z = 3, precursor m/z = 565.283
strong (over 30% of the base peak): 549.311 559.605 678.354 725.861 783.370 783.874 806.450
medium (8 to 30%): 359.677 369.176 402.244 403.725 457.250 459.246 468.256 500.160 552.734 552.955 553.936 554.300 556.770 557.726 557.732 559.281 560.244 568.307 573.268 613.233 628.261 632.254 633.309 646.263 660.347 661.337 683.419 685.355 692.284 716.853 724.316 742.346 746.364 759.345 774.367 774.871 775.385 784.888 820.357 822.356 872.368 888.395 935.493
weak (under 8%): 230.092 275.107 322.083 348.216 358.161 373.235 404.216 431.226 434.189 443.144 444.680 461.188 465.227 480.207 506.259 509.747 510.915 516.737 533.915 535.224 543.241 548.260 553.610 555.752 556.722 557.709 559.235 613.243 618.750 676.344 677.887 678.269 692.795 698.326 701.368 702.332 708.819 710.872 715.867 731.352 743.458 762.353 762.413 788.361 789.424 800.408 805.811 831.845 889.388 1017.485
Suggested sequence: KDEGESLEKEFNLR (99%)
Formula: C72H116N20O27 | Calculated mass: 1692.8319 Da | Explained intensity: 58% | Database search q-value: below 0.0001 | Precursor neutral mass: 1692.827 Da
Fragment matches: y3 = 402.244 | y4 = 549.311 | y5 = 678.354 | y6 = 806.450 | y6²⁺ = 403.725 | y7 = 935.493 | y7²⁺ = 468.256 | y9²⁺ = 568.307 | y11²⁺ = 661.337 | y12²⁺ = 725.861 | y13²⁺ = 783.370 | b5 = 559.235 | b6 = 646.263 | b7 = 759.345 | b8 = 888.395 | b10²⁺ = 573.268 | y5-H2O = 660.347 | y6-NH3 = 789.424 | y7-H2O²⁺ = 459.246 | y12-H2O²⁺ = 716.853 | y13-H2O²⁺ = 774.367 | b6-H2O = 628.261 | a7 = 731.352 | p-H2O³⁺ = 559.281 | p-NH3³⁺ = 559.605 | y13-H2O²⁺ iso1 = 774.871 | y13²⁺ iso1 = 783.874

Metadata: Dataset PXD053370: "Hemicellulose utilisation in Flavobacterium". The sample material stems from Flavobacterium sp. F52. Conditions of this sample: strain: DSM2064 (UW101); material: whole cells; medium: minimal A medium with xyloglucan. Enzyme: trypsin. Run on Orbitrap Fusion.